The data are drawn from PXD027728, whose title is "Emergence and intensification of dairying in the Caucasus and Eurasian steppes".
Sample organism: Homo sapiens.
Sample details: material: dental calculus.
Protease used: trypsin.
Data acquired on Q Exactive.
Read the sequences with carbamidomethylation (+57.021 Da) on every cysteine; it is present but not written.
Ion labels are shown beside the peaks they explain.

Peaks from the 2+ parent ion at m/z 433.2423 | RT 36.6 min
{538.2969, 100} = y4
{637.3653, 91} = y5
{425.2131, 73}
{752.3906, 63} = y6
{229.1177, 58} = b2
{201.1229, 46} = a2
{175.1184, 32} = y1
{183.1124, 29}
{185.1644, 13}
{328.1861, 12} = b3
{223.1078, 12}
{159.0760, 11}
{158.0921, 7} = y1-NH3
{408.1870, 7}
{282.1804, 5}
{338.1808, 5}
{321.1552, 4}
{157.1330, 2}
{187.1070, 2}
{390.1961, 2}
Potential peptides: {"LDVYISR": "90%", "LDVIYSR": "5%"}
The order of two neighbouring residues is in doubt.
Modified residues: none; Chemical formula: C39H64N10O12; Monoisotopic mass: 864.4705 Da; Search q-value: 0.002; Order not fixed by the main ion series: Y4-S6